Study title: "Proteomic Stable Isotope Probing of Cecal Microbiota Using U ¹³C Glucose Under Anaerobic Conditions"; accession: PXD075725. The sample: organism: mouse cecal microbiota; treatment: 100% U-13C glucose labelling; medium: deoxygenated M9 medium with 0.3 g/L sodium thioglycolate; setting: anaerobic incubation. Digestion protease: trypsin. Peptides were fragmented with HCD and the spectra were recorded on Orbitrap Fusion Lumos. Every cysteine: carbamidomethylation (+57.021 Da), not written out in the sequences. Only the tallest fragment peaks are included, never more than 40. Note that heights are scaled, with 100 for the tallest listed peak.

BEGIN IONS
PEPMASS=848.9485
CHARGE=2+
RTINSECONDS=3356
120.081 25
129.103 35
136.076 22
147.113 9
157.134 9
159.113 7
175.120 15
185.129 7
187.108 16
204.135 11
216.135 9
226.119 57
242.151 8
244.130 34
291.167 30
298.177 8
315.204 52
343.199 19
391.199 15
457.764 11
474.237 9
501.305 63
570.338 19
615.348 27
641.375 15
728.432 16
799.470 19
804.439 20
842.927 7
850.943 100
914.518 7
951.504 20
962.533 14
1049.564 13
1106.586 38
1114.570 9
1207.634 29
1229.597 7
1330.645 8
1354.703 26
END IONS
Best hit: VSGVFTGSYALNPISGK - 99%
PTMs: none; Molecular formula: C77H121N19O24; Mass error: -0.4 ppm; Share of listed intensity explained: 70%; Cleavages seen: 14 of 16; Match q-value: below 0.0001; Order not shown by the fragments: V1-S2, P13-I14
Assignments: imm F 120.081; y1-H2O 129.103; imm Y 136.076; y1 147.113; internal AL-CO 157.134; a2 159.113; internal AL 185.129; b2 187.108; y2 204.135; a3 216.135; b3-H2O 226.119; b3 244.130; y3 291.167; internal PIS 298.177; a4 315.204; b4 343.199; internal SGVF 391.199; y5 501.305; y6 615.348; y7 728.432; y8 799.470; y9 962.533; y10 1049.564; y11 1106.586; y12 1207.634; y13 1354.703